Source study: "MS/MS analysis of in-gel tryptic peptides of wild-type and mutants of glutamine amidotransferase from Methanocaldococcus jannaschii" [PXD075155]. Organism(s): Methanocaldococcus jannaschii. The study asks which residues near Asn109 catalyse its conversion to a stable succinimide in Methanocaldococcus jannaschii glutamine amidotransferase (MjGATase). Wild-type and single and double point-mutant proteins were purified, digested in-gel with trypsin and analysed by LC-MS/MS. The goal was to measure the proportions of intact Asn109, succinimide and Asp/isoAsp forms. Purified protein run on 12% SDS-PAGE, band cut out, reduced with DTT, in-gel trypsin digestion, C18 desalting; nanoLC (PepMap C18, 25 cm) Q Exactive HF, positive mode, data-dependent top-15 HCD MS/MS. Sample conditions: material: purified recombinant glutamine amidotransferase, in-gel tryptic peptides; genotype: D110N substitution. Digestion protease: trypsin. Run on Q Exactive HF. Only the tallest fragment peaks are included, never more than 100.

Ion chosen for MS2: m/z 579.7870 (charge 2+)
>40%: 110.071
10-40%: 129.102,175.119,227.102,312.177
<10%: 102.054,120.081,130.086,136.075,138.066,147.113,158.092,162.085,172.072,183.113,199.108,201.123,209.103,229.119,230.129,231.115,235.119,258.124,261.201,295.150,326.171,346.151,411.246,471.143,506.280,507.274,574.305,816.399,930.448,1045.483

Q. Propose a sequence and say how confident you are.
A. LDNGGQYVHR
Estimated probability: 99%
Other contenders: none in contention

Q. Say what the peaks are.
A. y1 +R 175.119; y2 +H 312.177; y3 +V 411.246; y4 +Y 574.305; y7 +GGQ 816.399; y8 +N 930.448; y9 +D 1045.483; b2 +LD 229.119; y1-NH3 158.092; y2-NH3 295.150; a2 201.123; NG internal 172.072; imm H 110.071; imm Y 136.075